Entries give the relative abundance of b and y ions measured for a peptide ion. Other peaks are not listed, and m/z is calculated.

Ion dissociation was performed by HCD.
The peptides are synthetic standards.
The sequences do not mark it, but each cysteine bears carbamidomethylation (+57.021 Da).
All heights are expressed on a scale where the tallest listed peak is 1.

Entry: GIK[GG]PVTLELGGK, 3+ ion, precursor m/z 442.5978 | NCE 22
503.282,1.000 y5
616.366,0.760 y6
717.414,0.630 y7
261.156,0.550 y3
578.340,0.530 y10++
374.240,0.490 y4
710.420,0.480 b6
609.372,0.430 b5
413.251,0.350 b3
457.271,0.260 y9++
308.687,0.220 y6++
359.211,0.210 y7++
510.303,0.210 b4
355.713,0.190 b6++
171.113,0.180 b2
823.504,0.090 b7
952.546,0.080 b8
204.134,0.060 y2
476.777,0.060 b8++
816.483,0.060 y8
147.113,0.040 y1
412.255,0.040 b7++
207.129,0.030 b3++
305.190,0.030 b5++
913.535,0.030 y9
187.624,0.020 y4++
252.145,0.020 y5++

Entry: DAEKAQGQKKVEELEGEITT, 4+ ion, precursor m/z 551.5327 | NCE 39
120.066,1.000 y1
187.071,0.580 b2
221.113,0.320 y2
316.114,0.220 b3
515.246,0.210 b5
721.368,0.150 b13++
777.910,0.150 b14++
643.305,0.140 b6
870.942,0.130 b16++
656.846,0.090 b12++
935.463,0.090 b17++
842.431,0.080 b15++
444.209,0.060 b4
542.791,0.060 b10++
624.322,0.050 y11++
828.385,0.050 b8
518.942,0.040 b14+++
700.326,0.040 b7
1042.529,0.040 b19++
1084.575,0.040 b10
592.325,0.030 b11++

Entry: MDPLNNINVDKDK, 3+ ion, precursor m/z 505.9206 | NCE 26
635.344,1.000 y11++
247.075,0.220 b2
692.857,0.200 y12++
718.373,0.130 y6
586.817,0.080 y10++
530.275,0.060 y9++
1059.543,0.060 y9
505.262,0.050 y4
685.297,0.050 b6
604.330,0.040 y5
390.235,0.030 y3
147.113,0.020 y1
262.140,0.020 y2
831.457,0.020 y7
945.500,0.020 y8